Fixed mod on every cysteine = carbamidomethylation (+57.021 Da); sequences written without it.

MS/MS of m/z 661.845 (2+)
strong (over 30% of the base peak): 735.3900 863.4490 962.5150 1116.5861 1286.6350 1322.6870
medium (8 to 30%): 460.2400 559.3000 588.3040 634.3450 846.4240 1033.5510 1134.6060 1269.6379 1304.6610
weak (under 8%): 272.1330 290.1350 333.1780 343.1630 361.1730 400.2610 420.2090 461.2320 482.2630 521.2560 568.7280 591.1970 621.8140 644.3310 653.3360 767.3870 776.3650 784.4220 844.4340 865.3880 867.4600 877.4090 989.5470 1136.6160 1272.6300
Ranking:
  TSTAVQTLTSADK (prob. 0.99)
Modifications: none
Formula: C54H95N15O23
Share of listed intensity explained: 77%
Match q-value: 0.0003
Observed mass: 1321.675 Da
Fragment assignments:
m/z 290.1350: b3
m/z 333.1780: y3
m/z 343.1630: b4-H2O
m/z 361.1730: b4
m/z 420.2090: y4
m/z 460.2400: b5
m/z 521.2560: y5
m/z 559.3000: y11-NH3++
m/z 588.3040: b6
m/z 634.3450: y6
m/z 653.3360: prec-NH3++
m/z 735.3900: y7
m/z 784.4220: b8-H2O
m/z 846.4240: y8-NH3
m/z 863.4490: y8
m/z 962.5150: y9
m/z 1033.5510: y10
m/z 1116.5861: y11-H2O
m/z 1134.6060: y11
m/z 1322.6870: prec

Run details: The analysed material came from Phytophthora nicotianae. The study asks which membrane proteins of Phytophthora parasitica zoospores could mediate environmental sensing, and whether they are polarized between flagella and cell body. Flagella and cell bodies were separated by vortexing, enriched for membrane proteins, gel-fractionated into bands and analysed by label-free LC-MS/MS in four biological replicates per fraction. Recorded for this sample: material: zoospore cell body membrane fraction; time: zoospore stage; medium: V8 liquid medium, then 2% water agar for 7 days, zoospores released in water; extract: membrane-enriched (Mem-PER), SDS-PAGE gel band in-gel tryptic digest. The enzyme used for digestion was trypsin. Run on timsTOF Pro.